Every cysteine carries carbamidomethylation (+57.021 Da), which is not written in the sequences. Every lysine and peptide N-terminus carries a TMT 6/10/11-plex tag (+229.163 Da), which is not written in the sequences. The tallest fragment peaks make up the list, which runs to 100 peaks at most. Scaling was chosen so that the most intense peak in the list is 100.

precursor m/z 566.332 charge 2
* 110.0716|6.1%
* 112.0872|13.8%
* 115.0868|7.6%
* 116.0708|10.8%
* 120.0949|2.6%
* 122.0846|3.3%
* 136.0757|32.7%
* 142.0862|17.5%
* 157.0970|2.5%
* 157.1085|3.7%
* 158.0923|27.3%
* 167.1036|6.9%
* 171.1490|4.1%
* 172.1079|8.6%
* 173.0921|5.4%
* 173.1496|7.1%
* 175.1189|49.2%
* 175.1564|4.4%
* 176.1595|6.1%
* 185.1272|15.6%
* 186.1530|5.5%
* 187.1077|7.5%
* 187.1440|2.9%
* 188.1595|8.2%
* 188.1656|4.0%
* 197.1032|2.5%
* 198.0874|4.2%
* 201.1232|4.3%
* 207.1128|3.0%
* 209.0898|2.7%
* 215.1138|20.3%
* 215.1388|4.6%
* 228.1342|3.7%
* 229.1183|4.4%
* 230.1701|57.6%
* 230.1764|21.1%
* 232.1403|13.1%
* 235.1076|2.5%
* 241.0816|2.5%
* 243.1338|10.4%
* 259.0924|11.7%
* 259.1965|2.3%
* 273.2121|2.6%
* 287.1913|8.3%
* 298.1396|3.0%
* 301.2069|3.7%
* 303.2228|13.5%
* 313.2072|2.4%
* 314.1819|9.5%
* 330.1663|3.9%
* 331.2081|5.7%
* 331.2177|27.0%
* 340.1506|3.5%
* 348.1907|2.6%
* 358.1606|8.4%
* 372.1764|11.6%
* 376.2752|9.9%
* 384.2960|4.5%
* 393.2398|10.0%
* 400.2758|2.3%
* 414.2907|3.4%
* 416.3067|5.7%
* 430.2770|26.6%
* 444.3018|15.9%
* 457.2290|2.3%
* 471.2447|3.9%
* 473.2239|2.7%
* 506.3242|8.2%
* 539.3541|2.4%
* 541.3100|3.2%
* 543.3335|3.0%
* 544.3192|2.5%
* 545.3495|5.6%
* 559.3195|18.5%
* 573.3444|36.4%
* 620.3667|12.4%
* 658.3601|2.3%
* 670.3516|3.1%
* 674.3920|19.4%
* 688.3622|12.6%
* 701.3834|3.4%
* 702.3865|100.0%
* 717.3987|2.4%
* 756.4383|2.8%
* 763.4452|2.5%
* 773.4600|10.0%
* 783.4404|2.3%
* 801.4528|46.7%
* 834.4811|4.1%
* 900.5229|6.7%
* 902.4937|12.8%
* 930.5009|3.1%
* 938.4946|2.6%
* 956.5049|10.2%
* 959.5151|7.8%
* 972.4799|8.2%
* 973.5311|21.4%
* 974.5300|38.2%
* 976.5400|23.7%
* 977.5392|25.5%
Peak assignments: 175.12 (y1 +R), 232.14 (y2 +G), 331.21 (y3 +V), 430.28 (y4 +V), 559.32 (y5 +E), 688.36 (y6 +E), 331.22 (b1 +T), 444.30 (b2 +I), 573.34 (b3 +E), 702.39 (b4 +E), 801.45 (b5 +V), 900.52 (b6 +V), 157.11 (y1-H2O), 158.09 (y1-NH3), 215.11 (y2-NH3), 314.18 (y3-NH3), 541.31 (y5-H2O), 670.35 (y6-H2O), 783.44 (b5-H2O), 303.22 (a1), 416.31 (a2), 545.35 (a3), 674.39 (a4), 773.46 (a5), 157.10 (int(VG)), 201.12 (int(EV-CO)), 215.14 (int(IE-CO)), 229.12 (int(EV)), 241.08 (int(EE-H2O)), 243.13 (int(IE)), 259.09 (int(EE)), 340.15 (int(EEV-H2O)), 358.16 (int(EEV)), 372.18 (int(IEE)), 457.23 (int(EEVV)), 471.24 (int(IEEV)), 112.09 (imm. R-NH3), 230.17 (cleaved tag)
Best candidate: TIEEVVGR (confidence 99%)
Modifications: only the fixed ones
Formula: C46[13C]4H87N12[15N]O16
Matched intensity: 57%
Bonds covered: 7 of 7
From protein: Aldehyde dehydrogenase, mitochondrial (ALDH2, P05091)
Species: Homo sapiens
Observed mass: 1130.649 Da
Order not fixed by the main ion series: none

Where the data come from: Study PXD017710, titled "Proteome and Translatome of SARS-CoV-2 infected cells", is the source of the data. The specimen is from Homo sapiens. Conditions of this sample: run type: fraction series; material: cells; fraction: 3. Proteins were proteolysed with trypsin. Spectra were acquired by HCD fragmentation; the instrument was Q Exactive HF.